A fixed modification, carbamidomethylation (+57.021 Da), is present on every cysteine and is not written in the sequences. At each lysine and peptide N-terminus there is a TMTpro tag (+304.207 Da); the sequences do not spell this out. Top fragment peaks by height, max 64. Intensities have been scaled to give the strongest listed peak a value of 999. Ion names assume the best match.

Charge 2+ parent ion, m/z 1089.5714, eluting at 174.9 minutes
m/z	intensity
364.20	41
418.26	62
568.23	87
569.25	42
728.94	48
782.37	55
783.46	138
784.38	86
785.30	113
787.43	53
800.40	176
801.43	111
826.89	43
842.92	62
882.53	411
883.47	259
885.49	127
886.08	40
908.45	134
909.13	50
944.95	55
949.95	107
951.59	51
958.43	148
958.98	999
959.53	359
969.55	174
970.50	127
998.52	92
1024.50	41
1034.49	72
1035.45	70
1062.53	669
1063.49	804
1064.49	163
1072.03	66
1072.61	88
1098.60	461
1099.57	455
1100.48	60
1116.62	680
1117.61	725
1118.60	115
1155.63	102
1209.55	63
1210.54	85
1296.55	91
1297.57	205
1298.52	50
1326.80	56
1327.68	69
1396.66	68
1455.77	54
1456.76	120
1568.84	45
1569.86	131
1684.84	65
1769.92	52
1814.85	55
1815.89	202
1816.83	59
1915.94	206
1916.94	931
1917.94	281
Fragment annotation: 364.20 = y3 +TPF | 1062.53 = y9 | 1209.55 = y10 +F | 1296.55 = y11 +S | 418.26 = b1 +I | 783.46 = b4 +TTY | 882.53 = b5 +V | 969.55 = b6 +S | 1116.62 = b7 +F | 1326.80 = b9 +PL | 1455.77 = b10 +E | 1568.84 = b11 +L | 1814.85 = b13 +DM | 1915.94 = b14 +T | 951.59 = b6-H2O | 1098.60 = b7-H2O | 784.38 = b4+i | 883.47 = b5+i | 970.50 = b6+i
Putative peptide: ITTYVSFPLELDMTPF 99%
PTMs: only the fixed ones; Formula: C97[13C]7H157N17[15N]2O29S; Monoisotopic mass: 2177.1291 Da; Mass error: -0.4 ppm; Intensity explained: 32%; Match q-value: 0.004; Protein's organism: Homo sapiens; Neutral mass: 2177.128 Da; Cleavage: one end was not made by the enzyme; Residues the ladder does not order: T2-Y4, P8-L9, D12-M13, P15-F16

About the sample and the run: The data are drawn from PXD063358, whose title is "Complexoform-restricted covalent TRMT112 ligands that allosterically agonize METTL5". The sample comes from Homo sapiens. Experimental condition: strain: Ramos; material: cells; extract: streptavidin enrichment of probe-labelled proteins (protein-directed ABPP); method: TMT multiplex, MS3, Orbitrap; multiplexed conditions: DMSO or competitors FWG-1A, FWG-1B, FWG-2A, FWG-2B (50 µM, 3 h) followed by alkyne probes FWG-3A, FWG-3B, FWG-4A, FWG-4B (10 µM, 1 h); fraction: 09. The proteins had been digested by trypsin. Ion dissociation was performed by CID. Fragment masses are of low resolution, good to about 0.5 m/z.